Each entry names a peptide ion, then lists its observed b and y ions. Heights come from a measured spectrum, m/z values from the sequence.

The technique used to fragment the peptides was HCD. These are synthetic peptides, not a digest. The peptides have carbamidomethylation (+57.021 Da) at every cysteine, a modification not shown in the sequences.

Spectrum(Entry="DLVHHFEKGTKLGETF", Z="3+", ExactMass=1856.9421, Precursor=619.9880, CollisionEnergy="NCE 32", mz_values=[166.086, 229.118, 267.134, 328.187, 375.190, 465.246, 490.774, 503.759, 532.270, 602.305, 628.830, 694.377, 697.359, 749.373, 765.889, 795.425, 796.415, 815.423, 846.939, 852.446, 878.416, 980.541, 1256.652], intensity_values=[100, 45, 30, 4, 3, 16, 9, 12, 4, 23, 6, 10, 28, 11, 36, 6, 18, 37, 14, 24, 13, 10, 8], assignment=["y1", "b2", "y2", "b3", "b6^2", "b4", "y9^2", "b8^2", "b9^2", "b5", "y11^2", "y6", "y12^2", "b6", "y13^2", "y7", "b14^2", "y14^2", "b15^2", "y8", "b7", "y9", "y11"])

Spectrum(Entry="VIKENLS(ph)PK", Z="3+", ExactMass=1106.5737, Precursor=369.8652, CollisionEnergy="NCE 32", mz_values=[147.113, 213.160, 244.166, 411.164, 448.218, 504.760, 584.340, 638.291, 767.333, 895.428], intensity_values=[34, 6, 100, 13, 25, 7, 3, 8, 26, 12], assignment=["y1", "b2", "y2", "y3", "y7^2", "y8^2", "b5", "y5", "y6", "y7"])

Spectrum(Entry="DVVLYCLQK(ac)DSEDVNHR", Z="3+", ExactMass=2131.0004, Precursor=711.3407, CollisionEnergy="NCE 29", mz_values=[175.119, 215.103, 312.178, 314.171, 426.221, 427.255, 525.289, 571.265, 635.295, 640.316, 691.837, 769.359, 771.852, 853.384, 853.901, 856.391, 909.926, 910.922, 959.460, 971.418, 1141.523, 1269.582, 1382.666, 1542.697], intensity_values=[9, 76, 8, 49, 15, 8, 11, 5, 11, 11, 22, 5, 55, 100, 33, 23, 64, 3, 36, 29, 27, 17, 9, 4], assignment=["y1", "b2", "y2", "b3", "y3", "b4", "y4", "y9^2", "y10^2", "y5", "y11^2", "y6", "y12^2", "y13^2", "b14^2", "y7", "y14^2", "b15^2", "y15^2", "y8", "y9", "y10", "y11", "y12"])